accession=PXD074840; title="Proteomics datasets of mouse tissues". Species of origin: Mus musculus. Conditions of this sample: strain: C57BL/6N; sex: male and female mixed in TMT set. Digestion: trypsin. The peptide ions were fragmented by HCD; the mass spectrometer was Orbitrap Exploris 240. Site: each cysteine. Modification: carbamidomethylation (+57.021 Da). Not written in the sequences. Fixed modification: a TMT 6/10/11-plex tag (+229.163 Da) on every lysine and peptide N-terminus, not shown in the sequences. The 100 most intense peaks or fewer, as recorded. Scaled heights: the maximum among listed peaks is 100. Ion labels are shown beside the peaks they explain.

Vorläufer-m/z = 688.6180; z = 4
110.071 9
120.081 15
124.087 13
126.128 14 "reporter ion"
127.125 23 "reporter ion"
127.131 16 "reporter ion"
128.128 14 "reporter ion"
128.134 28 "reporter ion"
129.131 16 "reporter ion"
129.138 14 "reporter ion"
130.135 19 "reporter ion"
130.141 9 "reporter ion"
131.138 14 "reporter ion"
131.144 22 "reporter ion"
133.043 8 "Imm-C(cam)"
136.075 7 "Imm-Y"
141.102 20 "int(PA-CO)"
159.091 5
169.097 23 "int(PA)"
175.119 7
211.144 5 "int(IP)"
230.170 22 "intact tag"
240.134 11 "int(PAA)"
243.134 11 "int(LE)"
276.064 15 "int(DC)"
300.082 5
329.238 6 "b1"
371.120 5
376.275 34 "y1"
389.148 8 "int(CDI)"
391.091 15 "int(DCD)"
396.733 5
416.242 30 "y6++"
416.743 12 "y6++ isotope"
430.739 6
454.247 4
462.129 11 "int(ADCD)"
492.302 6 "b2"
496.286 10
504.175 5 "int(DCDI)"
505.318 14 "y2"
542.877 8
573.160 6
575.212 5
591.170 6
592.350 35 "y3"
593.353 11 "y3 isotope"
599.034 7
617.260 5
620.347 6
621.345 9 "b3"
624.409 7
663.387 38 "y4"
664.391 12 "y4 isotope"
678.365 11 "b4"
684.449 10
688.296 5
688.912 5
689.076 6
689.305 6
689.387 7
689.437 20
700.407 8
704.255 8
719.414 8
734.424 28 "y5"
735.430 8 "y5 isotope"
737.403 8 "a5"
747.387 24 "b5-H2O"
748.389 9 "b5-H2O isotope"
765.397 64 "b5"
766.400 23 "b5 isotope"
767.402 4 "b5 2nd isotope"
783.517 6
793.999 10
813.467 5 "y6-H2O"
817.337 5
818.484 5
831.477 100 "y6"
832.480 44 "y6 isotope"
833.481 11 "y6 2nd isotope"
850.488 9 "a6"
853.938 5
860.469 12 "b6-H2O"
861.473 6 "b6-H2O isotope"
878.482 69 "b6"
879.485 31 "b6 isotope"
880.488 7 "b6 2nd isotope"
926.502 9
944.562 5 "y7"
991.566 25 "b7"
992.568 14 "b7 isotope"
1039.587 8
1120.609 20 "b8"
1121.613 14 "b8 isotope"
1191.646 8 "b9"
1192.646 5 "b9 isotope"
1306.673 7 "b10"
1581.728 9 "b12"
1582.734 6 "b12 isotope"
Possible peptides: {"VYEGSILEADCDILIPAASEK": "very high, 99%"}
Formula: C116[13C]8H201N25[15N]2O40S | Theoretical neutral mass: 2750.4454 Da | Error: -0.9 ppm | Bond coverage: 18 of 20 | Source protein: Glutamate dehydrogenase 1, mitochondrial (Glud1, P26443) | Species: Mus musculus